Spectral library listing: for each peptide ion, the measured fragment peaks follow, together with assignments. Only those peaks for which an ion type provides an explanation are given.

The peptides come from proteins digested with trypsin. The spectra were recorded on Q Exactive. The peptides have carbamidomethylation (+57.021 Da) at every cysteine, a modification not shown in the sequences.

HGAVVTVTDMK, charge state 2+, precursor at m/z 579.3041
104.053; 16% <M immonium> | 110.072; 100% <H immonium>
129.102; 49% <y(1)-H2O> | 130.086; 24% <y(1)-NH3>
143.118; 4% <internal AV-CO> | 147.113; 29% <y(1)>
167.093; 5% <a(2)> | 171.113; 5% <internal AV>
173.129; 26% <internal VT-CO> | 183.113; 4% <internal VT-H2O>
195.088; 35% <b(2)> | 201.122; 4% <internal VT>
228.135; 3% <internal GAV> | 248.115; 15% <b(3)-H2O>
266.124; 16% <b(3)> | 278.154; 17% <y(2)>
327.205; 4% <internal GAVV> | 337.199; 7% <a(4)>
365.195; 19% <b(4)> | 565.305; 6% <b(6)>
1020.523; 6% <y(10)>
Reliability: almost certain, 99%

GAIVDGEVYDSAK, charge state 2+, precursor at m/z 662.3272
101.071; 13% <a(2)> | 102.055; 7% <E immonium>
129.103; 53% <y(1)-H2O> | 130.086; 16% <y(1)-NH3>
136.076; 47% <Y immonium> | 147.113; 42% <y(1)>
185.165; 35% <internal IV-CO> | 187.071; 19% <internal GE>
213.158; 9% <internal IV> | 218.151; 9% <y(2)>
242.150; 100% <b(3)> | 286.143; 7% <internal GEV>
302.098; 44% <internal DGE> | 305.182; 48% <y(3)>
366.130; 7% <internal YDS> | 401.167; 34% <internal VDGE>
420.209; 31% <y(4)> | 583.273; 58% <y(5)>
682.338; 23% <y(6)> | 868.400; 37% <y(8)>
983.431; 100% <y(9)> | 1082.506; 57% <y(10)>
Reliability: almost certain, 99%

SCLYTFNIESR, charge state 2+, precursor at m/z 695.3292
120.081; 26% <F immonium> | 136.077; 25% <Y immonium>
158.092; 24% <y(1)-NH3> | 175.120; 27% <y(1)>
220.077; 24% <a(2)> | 248.070; 100% <b(2)>
262.150; 21% <y(2)> | 866.437; 48% <y(7)>
1029.500; 68% <y(8)>
Reliability: almost certain, 99%